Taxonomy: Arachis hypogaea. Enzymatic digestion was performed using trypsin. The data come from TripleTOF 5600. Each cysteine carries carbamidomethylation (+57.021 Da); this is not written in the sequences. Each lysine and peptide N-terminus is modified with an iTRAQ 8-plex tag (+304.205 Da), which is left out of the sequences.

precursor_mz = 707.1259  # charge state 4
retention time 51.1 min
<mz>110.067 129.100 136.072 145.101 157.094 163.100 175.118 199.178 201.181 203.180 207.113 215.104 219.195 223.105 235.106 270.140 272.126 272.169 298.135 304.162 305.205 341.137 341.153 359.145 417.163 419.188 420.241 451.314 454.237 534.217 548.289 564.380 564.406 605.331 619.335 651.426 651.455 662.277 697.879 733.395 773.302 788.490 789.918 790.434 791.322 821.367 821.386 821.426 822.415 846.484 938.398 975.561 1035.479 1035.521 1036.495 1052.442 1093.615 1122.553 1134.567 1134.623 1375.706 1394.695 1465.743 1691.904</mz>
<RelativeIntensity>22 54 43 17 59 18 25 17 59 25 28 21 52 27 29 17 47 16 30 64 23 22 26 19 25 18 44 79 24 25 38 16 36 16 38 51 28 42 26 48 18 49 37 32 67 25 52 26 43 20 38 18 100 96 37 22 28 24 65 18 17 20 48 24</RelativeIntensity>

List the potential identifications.
* DQASDVDVLLADADGTFHSIK - 0.99

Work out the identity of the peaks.
b1 at 420.24; y1 at 451.31; b2 at 548.29; y2 at 564.41; b3 at 619.34; y3 at 651.43; y11²⁺ at 733.40; y4 at 788.49; y12²⁺ at 789.92; b5 at 821.39; y13²⁺ at 846.48; b7 at 1035.48; y7 at 1093.62; b19-H2O²⁺ at 1122.55; b8 at 1134.57; y10 at 1394.70; y11 at 1465.74; y13 at 1691.90

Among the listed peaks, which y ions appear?
y1, y2, y3, y4, y7, y10, y11, y12 and y13.

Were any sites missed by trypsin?
None present.

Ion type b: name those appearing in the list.
b1, b2, b3, b5, b7 and b8.

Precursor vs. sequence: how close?
Calculation gives m/z 707.1249, hence an error of +1.4 ppm.